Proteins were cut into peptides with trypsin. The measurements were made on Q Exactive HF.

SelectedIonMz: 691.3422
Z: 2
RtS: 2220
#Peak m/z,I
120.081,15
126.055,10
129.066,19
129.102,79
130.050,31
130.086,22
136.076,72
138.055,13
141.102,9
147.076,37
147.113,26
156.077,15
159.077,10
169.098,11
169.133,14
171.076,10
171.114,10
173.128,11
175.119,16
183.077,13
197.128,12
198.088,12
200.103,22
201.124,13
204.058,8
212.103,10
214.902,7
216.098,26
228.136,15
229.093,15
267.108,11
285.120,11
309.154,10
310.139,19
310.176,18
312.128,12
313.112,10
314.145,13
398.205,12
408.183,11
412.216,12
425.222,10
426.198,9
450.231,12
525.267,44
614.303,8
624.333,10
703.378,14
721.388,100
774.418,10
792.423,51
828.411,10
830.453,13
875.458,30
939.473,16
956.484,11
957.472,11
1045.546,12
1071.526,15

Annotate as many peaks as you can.
147.11 (y1), 310.18 (y2), 525.27 (y5), 624.33 (y6), 721.39 (y7), 792.42 (y8), 216.10 (b2), 129.10 (y1-H2O), 130.09 (y1-NH3), 450.23 (y4-H2O), 703.38 (y7-H2O), 774.42 (y8-H2O), 875.46 (y9-CH4SO), 198.09 (b2-H2O), 312.13 (b4-H2O), 313.11 (b4-NH3), 426.20 (b5-NH3), 141.10 (internal AP-CO), 159.08 (internal GT), 169.10 (internal AP), 169.13 (internal PV-CO), 171.11 (internal GL), 197.13 (internal PV), 228.14 (internal GGL), 229.09 (internal NGG), 412.22 (internal PVGGT), 136.08 (imm. Y)

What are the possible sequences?
TNGGLM[Oxidation]APVGGTYK
Probability: 99%